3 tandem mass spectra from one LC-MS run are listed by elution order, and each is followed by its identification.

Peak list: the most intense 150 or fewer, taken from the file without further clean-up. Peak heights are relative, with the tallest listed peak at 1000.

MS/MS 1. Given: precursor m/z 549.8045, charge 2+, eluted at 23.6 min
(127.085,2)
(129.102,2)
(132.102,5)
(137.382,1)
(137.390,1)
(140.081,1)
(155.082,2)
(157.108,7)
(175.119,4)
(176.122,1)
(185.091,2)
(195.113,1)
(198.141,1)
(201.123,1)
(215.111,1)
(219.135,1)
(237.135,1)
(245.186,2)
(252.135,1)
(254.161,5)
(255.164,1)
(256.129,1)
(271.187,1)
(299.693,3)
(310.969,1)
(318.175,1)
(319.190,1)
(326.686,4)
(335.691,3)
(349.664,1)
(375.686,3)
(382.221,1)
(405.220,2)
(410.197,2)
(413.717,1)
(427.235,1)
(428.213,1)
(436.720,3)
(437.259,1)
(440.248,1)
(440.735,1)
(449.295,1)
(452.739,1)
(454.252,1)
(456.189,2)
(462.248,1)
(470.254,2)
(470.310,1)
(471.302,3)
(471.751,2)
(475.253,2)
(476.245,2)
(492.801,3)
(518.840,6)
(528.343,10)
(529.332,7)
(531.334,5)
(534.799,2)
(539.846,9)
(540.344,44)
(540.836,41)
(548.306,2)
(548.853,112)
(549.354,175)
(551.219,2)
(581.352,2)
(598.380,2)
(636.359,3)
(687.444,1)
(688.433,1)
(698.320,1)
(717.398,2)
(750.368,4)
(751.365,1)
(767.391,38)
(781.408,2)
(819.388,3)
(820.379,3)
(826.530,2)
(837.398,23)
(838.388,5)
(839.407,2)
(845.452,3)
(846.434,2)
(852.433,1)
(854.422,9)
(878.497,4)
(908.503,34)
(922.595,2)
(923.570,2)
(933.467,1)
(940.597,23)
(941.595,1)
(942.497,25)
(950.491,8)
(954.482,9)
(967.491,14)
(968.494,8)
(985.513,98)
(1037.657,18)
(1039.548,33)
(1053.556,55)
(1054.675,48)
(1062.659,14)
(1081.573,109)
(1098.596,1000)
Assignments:
132.102  y1
237.135  b2-NH3
245.186  y2
254.161  b2
255.164  b2 iso1
318.175  b5-NH3^2
326.686  b5^2
375.686  b6-NH3^2
382.221  b3
471.751  y8^2
475.253  b8-H2O^2
717.398  y6
750.368  b6-NH3
751.365  b6-NH3 iso1
767.391  b6
837.398  b7-NH3
845.452  y7
854.422  b7
942.497  y8
950.491  b8-NH3
967.491  b8
968.494  b8 iso1
1098.596  p
Best match: RPQNRDSIL (confidence 0.90)
Modified residues: none
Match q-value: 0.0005
Order not fixed by the main ion series: N4-R5

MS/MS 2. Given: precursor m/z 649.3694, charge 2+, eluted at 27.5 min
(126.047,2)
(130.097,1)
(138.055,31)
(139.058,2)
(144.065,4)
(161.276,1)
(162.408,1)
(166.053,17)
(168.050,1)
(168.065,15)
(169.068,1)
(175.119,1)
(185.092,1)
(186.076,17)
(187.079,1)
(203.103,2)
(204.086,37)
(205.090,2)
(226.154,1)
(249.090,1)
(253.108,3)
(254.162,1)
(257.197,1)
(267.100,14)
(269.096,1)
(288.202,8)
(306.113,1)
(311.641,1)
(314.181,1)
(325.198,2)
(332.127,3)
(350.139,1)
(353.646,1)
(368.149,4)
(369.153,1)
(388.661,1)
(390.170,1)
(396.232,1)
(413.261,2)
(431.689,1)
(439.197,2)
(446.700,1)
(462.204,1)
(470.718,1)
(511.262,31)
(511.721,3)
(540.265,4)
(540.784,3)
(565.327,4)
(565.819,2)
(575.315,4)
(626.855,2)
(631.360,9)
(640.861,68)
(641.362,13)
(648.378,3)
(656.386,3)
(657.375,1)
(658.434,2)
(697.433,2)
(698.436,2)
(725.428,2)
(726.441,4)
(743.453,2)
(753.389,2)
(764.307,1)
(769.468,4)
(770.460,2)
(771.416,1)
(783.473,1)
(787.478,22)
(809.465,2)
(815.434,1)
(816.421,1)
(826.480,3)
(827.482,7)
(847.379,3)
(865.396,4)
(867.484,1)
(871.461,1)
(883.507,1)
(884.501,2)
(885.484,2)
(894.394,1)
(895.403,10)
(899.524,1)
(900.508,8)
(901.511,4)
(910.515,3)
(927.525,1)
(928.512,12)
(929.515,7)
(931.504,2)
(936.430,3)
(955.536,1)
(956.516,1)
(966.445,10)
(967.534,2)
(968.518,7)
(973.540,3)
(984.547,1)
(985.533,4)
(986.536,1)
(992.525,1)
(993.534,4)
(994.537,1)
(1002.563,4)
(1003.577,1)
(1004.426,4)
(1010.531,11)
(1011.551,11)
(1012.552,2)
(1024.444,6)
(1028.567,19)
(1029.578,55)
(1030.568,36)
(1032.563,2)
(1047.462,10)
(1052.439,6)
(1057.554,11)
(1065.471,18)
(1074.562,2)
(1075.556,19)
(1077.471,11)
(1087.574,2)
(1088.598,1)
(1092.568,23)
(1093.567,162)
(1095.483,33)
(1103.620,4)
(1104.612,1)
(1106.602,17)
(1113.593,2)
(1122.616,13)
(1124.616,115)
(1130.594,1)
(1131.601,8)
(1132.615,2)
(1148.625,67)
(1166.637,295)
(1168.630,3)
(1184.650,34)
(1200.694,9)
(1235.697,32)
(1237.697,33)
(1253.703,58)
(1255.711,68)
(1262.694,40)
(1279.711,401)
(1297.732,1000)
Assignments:
288.202  y2
325.198  b3
396.232  b4
511.262  b5
565.327  y9^2
575.315  b10-NH3^2
640.861  p-NH3^2
641.362  p-NH3^2 iso1
658.434  y5
753.389  b7
769.468  y6-H2O
770.460  y6-NH3
787.478  y6
884.501  y7-H2O
885.484  y7-NH3
955.536  y8-H2O
956.516  y8-NH3
973.540  y8
992.525  b9-H2O
1010.531  b9
1148.625  b10-H2O
1166.637  b10
1297.732  p
Best match: APRADEITRRL (confidence 0.90)
Modified residues: none
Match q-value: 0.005
Order not fixed by the main ion series: A1-P2, T8-R9

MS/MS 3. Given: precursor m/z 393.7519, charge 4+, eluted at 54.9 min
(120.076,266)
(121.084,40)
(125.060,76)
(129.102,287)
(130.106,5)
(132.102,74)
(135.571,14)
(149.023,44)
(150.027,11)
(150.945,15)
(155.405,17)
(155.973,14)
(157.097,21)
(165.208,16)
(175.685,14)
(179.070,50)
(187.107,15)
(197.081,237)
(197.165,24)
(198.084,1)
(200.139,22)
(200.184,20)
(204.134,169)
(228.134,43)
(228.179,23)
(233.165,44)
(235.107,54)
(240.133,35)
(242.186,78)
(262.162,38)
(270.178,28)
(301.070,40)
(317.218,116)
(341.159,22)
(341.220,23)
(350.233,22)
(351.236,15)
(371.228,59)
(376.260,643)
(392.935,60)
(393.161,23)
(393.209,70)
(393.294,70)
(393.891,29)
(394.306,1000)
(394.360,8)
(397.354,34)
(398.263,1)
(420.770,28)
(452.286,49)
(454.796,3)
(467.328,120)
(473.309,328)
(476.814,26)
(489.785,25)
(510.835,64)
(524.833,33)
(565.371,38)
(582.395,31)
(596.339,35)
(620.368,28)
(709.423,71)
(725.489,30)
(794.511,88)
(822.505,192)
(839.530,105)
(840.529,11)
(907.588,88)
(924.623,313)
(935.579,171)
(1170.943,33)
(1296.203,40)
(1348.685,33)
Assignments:
187.107  y2-NH3
204.134  y2
240.133  b2-H2O
270.178  int GVI
317.218  y3
341.220  int ILN
371.228  b3
473.309  y5
476.814  b8^2
620.368  y6
725.489  b6
822.505  b7-NH3
839.530  b7
840.529  b7 iso1
935.579  b8-NH3
Best match: KEIKILNIFGVIKG (confidence 0.99)
Modified residues: none
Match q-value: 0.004
Order not fixed by the main ion series: K1-I3, K4-L6, G10-V11, K13-G14

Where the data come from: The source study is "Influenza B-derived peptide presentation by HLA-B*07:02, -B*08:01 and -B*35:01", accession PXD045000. organism=Homo sapiens. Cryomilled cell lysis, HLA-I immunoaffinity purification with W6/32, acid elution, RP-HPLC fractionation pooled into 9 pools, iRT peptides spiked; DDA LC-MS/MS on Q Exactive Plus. Recorded for this sample: strain: C1R.B*07:02; material: B-lymphoblastoid cells; genotype: transfected with HLA-B*07:02; treatment: uninfected; extract: HLA class I peptides immunopurified with W6/32 antibody; fraction: pool 3. The peptides under study were measured in the absence of a protease digestion step.